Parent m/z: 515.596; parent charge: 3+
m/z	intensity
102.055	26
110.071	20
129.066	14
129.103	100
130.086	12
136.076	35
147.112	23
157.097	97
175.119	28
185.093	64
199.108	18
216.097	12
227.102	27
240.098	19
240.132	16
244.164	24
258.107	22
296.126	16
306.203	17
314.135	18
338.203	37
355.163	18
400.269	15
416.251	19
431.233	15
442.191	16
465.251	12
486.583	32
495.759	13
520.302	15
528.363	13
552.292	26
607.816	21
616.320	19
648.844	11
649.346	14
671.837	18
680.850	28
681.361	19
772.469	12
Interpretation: SPEQIEADM[Oxidation]KRPK
ID confidence: confident
Also possible: nothing close
Molecular formula: C64H109N19O23S
Intensity explained: 78%
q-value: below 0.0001
Protein: ATP-dependent Clp protease proteolytic subunit-related protein 4, chloroplastic (CLPR4, Q8LB10)
Location: 255-267
Measured neutral mass: 1543.766 Da
Residues the ladder does not order: A7-D8
Fragment assignments:
y1-H2O 129.103
a2 157.097
b2 185.093
y5++ 338.203
y12+++ 486.583
y11++ 680.850
int. PE 227.102
y9++ 552.292
immonium E 102.055
y2 244.164
y1 147.112
int. EQ 258.107
y10-NH3++ 607.816
y10++ 616.320
int. EQ-H2O 240.098
int. PEQ 355.163
y11-H2O++ 671.837
int. PE-CO 199.108
b3 314.135
y5-CH4SO++ 306.203
b4 442.191
b3-H2O 296.126
y3 400.269
y7++ 431.233
y9-CH4SO++ 520.302
y8++ 495.759
y4 528.363
y1-NH3 130.086

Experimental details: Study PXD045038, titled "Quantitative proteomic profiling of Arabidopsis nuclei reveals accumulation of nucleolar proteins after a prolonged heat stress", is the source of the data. This one is from Arabidopsis thaliana. The sample: strain: Col-0; material: seedling nuclei; time: 15-day-old seedlings; medium: MS medium with 1% sucrose; extract: nuclear protein extract. The sample was digested using trypsin. The measurements were made on Q Exactive Plus.